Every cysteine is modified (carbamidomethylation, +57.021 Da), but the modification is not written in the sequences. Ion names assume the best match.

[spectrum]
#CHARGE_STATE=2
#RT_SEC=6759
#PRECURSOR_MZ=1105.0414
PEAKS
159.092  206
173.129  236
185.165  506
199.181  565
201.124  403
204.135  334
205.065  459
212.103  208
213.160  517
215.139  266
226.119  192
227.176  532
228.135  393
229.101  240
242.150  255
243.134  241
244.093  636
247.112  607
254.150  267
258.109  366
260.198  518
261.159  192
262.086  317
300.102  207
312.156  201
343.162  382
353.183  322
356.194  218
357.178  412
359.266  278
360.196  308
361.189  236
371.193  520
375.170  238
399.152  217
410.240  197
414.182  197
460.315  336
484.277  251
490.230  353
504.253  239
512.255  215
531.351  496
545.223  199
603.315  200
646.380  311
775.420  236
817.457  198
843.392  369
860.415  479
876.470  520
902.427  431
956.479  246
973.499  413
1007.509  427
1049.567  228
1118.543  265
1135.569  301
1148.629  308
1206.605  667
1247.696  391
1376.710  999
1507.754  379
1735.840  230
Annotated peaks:
260.198 y2
359.266 y3
460.315 y4
531.351 y5
646.380 y6
775.420 y7
876.470 y8
1007.509 y9
1135.569 y10
1206.605 y11
1376.710 y13
1507.754 y14
1735.840 y16
213.160 b2
360.196 b3
1118.543 y10-NH3
410.240 b5-CH4SO
185.165 a2
212.103 int(GGP)
242.150 int(GLA)
262.086 int(M[Oxidation]GG)
Peptide call: LVM[Oxidation]GGPMMGLAQMTEDATVIK
Reliability: 98%
Modified residues: oxidation on M3
Chemical formula: C93H161N23O30S4
Precursor error: +0.9 ppm
Intensity explained: 37%
Backbone bonds with an ion: 15 of 20
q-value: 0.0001
Protein match: Ion-translocating oxidoreductase complex subunit C (rnfC, D5RF80)
Location: 329-349
Measured neutral mass: 2208.068 Da

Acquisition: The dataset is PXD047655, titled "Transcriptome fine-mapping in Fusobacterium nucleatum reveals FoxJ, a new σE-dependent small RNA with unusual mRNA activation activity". Sample from Fusobacterium nucleatum subsp. nucleatum ATCC 23726. Experimental condition: strain: ATCC 23726; material: cells; genome: NZ_CP028109.1. Digestion enzyme: trypsin. The instrument was Orbitrap Fusion, and the fragmentation method was HCD.